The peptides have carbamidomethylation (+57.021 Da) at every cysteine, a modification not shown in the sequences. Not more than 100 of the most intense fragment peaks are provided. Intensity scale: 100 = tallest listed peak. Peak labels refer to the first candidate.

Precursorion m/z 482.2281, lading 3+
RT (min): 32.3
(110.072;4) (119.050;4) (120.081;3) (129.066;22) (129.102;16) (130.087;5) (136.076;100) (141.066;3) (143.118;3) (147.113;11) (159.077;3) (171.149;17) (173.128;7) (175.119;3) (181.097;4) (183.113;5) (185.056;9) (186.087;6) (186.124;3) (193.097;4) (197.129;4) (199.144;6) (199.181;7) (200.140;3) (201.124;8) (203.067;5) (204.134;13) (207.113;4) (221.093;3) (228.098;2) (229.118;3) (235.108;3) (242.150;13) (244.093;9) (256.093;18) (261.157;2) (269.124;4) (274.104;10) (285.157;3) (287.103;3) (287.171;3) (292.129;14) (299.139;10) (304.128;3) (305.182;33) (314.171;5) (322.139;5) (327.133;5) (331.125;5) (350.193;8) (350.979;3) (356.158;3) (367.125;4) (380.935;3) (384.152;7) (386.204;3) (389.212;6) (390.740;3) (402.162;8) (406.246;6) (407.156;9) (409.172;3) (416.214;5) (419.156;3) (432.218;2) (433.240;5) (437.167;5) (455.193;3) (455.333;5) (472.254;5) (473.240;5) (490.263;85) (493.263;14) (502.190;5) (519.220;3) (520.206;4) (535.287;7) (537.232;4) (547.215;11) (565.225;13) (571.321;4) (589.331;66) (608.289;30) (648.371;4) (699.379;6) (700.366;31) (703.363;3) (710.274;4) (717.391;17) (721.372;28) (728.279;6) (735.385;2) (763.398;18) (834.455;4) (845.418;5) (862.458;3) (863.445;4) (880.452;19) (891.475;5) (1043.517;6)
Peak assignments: 147.113 = y1 +K, 204.134 = y2 +G, 305.182 = y3 +T, 433.240 = y4 +Q, 490.263 = y5 +G, 589.331 = y6 +V, 717.391 = y7 +Q, 880.452 = y8 +Y, 1043.517 = y9 +Y, 129.066 = b2 +GA, 244.093 = b3 +D, 331.125 = b4 +S, 402.162 = b5 +A, 565.225 = b6 +Y, 129.102 = y1-H2O, 130.087 = y1-NH3, 186.124 = y2-H2O, 287.171 = y3-H2O, 416.214 = y4-NH3, 472.254 = y5-H2O, 473.240 = y5-NH3, 571.321 = y6-H2O, 699.379 = y7-H2O, 700.366 = y7-NH3, 350.193 = y7-H2O++, 432.218 = y8-NH3++, 384.152 = b5-H2O, 547.215 = b6-H2O, 710.274 = b7-H2O, 537.232 = a6, 141.066 = internal-SA-H2O, 159.077 = internal-SA, 185.056 = internal-DS-H2O, 186.087 = internal-GQ, 203.067 = internal-DS, 207.113 = internal-AY-CO, 235.108 = internal-AY, 256.093 = internal-ADS-H2O, 274.104 = internal-ADS, 285.157 = internal-QVG, 292.129 = internal-YQ, 299.139 = internal-YY-CO, 304.128 = internal-SAY-H2O, 322.139 = internal-SAY, 327.133 = internal-YY, 386.204 = internal-VGQT, 437.167 = internal-DSAY, 455.193 = internal-YYQ, 136.076 = Imm-Y
Suggested sequence: GADSAYYQVGQTGK - very strong
Mods: none
Formula: C62H93N17O23
Source protein: 1-phosphatidylinositol 3-phosphate 5-kinase (PIKFYVE, Q9Y2I7)
Protein positions: 1767-1780
Organism: Homo sapiens
Order not fixed by the main ion series: G1-A2

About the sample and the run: The origin of the sample is Homo sapiens. The digesting enzyme was trypsin. Tandem mass spectra were obtained by HCD.